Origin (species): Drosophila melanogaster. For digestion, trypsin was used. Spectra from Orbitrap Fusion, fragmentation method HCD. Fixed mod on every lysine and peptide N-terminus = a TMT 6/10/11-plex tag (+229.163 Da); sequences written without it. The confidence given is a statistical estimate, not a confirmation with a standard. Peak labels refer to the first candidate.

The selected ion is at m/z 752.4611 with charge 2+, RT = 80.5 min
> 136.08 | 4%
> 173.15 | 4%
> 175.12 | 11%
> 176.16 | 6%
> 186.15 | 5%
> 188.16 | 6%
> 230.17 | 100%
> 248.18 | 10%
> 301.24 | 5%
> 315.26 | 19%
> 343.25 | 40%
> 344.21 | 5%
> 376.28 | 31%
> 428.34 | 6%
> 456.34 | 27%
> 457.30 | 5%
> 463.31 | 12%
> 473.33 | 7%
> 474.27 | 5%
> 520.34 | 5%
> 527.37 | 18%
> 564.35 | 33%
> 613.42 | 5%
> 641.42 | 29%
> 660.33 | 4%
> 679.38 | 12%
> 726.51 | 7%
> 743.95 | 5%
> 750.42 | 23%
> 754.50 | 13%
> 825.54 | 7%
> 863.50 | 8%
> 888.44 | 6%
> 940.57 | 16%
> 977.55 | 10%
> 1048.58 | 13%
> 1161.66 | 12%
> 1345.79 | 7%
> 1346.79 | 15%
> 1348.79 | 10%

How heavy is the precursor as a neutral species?
Take the m/z, subtract 1.00728, multiply what remains by 2, and you get 1502.908 Da.

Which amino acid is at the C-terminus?
Lysine [K].

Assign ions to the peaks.
376.28: y1; 463.31: y2; 564.35: y3; 679.38: y4; 750.42: y5; 863.50: y6; 977.55: y7; 1048.58: y8; 1161.66: y9; 343.25: b1; 456.34: b2; 527.37: b3; 641.42: b4; 754.50: b5; 825.54: b6; 940.57: b7; 315.26: a1; 428.34: a2; 613.42: a4; 726.51: a5; 743.95: precursor-NH3++; 230.17: cleaved tag

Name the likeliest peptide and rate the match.
LLANIADTSK (confidence 99%)

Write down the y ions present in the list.
y1, y2, y3, y4, y5, y6, y7, y8 and y9.

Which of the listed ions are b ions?
b1, b2, b3, b4, b5, b6 and b7.